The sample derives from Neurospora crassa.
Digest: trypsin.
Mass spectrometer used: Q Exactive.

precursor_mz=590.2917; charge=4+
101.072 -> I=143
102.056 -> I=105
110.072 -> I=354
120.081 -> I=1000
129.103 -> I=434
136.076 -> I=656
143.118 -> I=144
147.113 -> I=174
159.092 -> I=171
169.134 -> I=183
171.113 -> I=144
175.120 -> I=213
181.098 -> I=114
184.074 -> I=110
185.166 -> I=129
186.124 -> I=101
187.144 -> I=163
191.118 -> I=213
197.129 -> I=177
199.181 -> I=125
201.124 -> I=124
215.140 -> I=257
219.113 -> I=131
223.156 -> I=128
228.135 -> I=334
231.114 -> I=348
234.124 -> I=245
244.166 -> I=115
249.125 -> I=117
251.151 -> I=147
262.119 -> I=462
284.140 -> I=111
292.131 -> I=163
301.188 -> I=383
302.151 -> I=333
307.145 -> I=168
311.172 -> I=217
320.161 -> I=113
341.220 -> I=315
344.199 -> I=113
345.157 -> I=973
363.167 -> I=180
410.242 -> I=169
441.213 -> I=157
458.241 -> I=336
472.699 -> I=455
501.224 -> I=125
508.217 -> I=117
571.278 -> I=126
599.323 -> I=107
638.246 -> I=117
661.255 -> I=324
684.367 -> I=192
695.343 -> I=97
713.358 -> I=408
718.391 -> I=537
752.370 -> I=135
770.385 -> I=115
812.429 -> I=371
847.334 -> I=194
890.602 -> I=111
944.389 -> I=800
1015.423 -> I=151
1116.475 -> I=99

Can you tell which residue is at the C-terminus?
K (lysine).

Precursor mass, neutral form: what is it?
A neutral mass of 2357.138 Da follows from (m/z − 1.00728) × 4.

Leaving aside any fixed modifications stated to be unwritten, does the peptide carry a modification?
Yes. Modification(s): carbamidomethylation on C18 and carbamidomethylation on C21.

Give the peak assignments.
147.113 [y1 +K]; 307.145 [y2 +C[+57.0215]]; 501.224 [y4 +GH]; 661.255 [y5 +C[+57.0215]]; 847.334 [y6 +W]; 944.389 [y7 +P]; 472.699 [y7++]; 1015.423 [y8 +A]; 508.217 [y8++]; 1116.475 [y9 +T]; 599.323 [b7]; 713.358 [b8 +N]; 812.429 [b9 +V]; 129.103 [y1-H2O]; 695.343 [b8-H2O]; 101.072 [a2]; 228.135 [IGG internal]; 302.151 [AFT-H2O internal]; 320.161 [AFT internal]; 110.072 [Imm-H]; 120.081 [Imm-F]; 159.092 [Imm-W]

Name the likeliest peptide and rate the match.
GAIGGDKNVLVAFTAPWC[+57.0215]GHC[+57.0215]K
Probability correct: 98%
Alternatives: n/a

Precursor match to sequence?
Error in ppm: -1.4 (calculated m/z 590.2925).

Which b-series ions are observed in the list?
b7, b8 and b9.

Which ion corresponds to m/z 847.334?
m/z 847.334 represents y6, namely the last 6 residues (WCGHCK), charge 1+.